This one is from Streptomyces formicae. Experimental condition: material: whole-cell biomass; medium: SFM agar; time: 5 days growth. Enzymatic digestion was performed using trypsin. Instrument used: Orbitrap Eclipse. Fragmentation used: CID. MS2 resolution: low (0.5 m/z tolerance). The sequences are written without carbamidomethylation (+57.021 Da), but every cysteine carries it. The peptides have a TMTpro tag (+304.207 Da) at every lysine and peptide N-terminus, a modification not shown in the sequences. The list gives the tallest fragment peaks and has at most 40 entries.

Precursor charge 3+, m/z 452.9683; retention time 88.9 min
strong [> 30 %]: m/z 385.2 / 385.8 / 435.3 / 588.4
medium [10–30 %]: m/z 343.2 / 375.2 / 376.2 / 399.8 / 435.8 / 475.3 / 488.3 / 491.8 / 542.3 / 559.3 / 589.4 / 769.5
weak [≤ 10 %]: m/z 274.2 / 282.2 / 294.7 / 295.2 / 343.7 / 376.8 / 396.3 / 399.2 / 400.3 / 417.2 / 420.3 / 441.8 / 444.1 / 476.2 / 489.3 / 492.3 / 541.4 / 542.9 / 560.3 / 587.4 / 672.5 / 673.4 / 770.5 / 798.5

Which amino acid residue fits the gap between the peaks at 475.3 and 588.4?
Difference 113.1, in line with leucine or isoleucine (L/I) (residue mass 113.1).

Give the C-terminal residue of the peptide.
It is arginine (R).

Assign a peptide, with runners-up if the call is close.
AVLPLALTVR
Confidence in the match: 0.99

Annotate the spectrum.
mz,ion
274.2,y2
343.2,b4^2+
375.2,y3
385.2,y7^2+
399.8,b5^2+
435.3,b6^2+
441.8,y8^2+
475.3,b2
476.2,b2 isotope
488.3,y4
489.3,y4 isotope
491.8,b7^2+ or y9^2+
542.3,b8^2+ or y5-NH3
559.3,y5
560.3,y5 isotope
588.4,b3
589.4,b3 isotope
672.5,y6
673.4,y6 isotope
769.5,y7
770.5,y7 isotope
798.5,b5

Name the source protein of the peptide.
Aldehyde dehydrogenase, PaaZ (KY5_4116c, A0A291QCD0), residues 241 to 250; it is shared, with other genes numbering 1.

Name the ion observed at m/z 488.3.
The peak at m/z 488.3 is assigned to y4, which represents the last 4 residues (LTVR), charge 1+.